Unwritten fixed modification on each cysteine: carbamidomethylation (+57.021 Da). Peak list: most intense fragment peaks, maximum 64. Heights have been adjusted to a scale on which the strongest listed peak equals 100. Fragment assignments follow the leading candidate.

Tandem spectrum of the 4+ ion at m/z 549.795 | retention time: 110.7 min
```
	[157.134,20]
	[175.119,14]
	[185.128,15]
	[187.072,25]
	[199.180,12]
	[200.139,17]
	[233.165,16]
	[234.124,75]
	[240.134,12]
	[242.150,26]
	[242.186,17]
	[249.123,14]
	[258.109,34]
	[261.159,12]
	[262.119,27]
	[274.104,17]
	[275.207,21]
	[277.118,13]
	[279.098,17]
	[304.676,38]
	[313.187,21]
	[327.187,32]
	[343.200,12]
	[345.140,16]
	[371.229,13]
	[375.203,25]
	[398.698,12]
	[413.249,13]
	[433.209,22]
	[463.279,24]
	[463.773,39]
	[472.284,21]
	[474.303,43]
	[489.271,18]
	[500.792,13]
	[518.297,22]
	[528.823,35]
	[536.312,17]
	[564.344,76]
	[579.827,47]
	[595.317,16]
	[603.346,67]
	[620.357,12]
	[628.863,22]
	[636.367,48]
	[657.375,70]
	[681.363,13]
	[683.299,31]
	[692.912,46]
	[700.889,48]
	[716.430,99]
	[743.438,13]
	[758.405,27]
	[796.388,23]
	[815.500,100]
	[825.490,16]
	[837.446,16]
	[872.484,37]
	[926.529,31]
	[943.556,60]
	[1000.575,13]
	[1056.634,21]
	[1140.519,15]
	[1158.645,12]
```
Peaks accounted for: 815.500 [y7], 716.430 [y6], 564.344 [y10 2+], 657.375 [y12 2+], 603.346 [y5], 943.556 [y8], 700.889 [y13 2+], 474.303 [y4], 463.773 [y8-NH3 2+], 528.823 [y9 2+], 258.109 [GEA internal], 926.529 [y8-NH3], 758.405 [y14 2+], 242.150 [LQ internal], 187.072 [GE internal], 463.279 [y8-H2O 2+], 796.388 [b6], 433.209 [b7-H2O 2+], 628.863 [y11 2+], 518.297 [b4], 1056.634 [y9], 472.284 [y8 2+], 275.207 [y2], 313.187 [ALQ internal], 157.134 [AL-CO internal], 274.104 [SGE internal], 279.098 [YD internal], 242.186 [b2], 345.140 [SGEA internal], 1140.519 [b10], 185.128 [AL internal], 249.123 [EF-CO internal], 681.363 [b5], 371.229 [b3], 277.118 [EF internal], 620.357 [y11-NH3 2+], 398.698 [b6 2+]
Proposed peptides: {"LKEFYDSGEALQVLEAQKK": "99%"}
Mods: none; Elemental formula: C99H158N24O32; Explained intensity: 64%; Bonds covered: 15 of 18; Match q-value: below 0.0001; Species: Aquifex aeolicus; Residues the ladder does not order: L1-K2, A16-Q17

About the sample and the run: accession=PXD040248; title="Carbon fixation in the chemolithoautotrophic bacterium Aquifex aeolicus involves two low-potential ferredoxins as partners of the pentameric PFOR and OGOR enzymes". Organism: Aquifex aeolicus. Experimental condition: strain: VF5; material: cells; medium: SME mineral medium with H2/CO2 and thiosulfate; time: late exponential phase; extract: soluble fraction. The proteins underwent trypsin digestion. Acquired on Q Exactive with HCD.